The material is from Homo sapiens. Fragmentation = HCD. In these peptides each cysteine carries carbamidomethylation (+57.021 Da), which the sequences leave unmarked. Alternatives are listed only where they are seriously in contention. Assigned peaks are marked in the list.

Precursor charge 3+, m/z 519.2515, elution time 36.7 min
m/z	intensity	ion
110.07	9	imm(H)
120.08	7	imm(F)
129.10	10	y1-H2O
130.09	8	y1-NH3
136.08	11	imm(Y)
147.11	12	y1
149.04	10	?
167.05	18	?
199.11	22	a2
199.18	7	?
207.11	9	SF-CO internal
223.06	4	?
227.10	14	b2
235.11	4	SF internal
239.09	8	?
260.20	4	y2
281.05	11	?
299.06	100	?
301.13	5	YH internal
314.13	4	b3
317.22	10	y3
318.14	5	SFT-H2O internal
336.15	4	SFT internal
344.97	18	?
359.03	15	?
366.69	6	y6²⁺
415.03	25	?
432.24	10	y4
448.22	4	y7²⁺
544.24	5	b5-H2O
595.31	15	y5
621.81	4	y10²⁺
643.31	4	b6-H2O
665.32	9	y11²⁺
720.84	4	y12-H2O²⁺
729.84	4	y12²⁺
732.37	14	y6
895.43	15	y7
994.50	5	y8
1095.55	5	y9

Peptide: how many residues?
Residues: 13.

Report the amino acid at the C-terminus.
Lysine (K)

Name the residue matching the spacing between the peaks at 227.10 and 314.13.
Between the peaks lies a gap of 87.03, matching serine (S), for which the residue mass is 87.03.

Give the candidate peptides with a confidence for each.
PESFTVYHYN[+0.9840]GLK (0.99)

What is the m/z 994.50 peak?
m/z 994.50 represents y8, namely the last 8 residues (VYHYNGLK), charge 1+.

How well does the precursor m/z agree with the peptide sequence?
The error is -1.8 ppm, given a calculated m/z of 519.2524.

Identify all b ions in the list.
b2 and b3.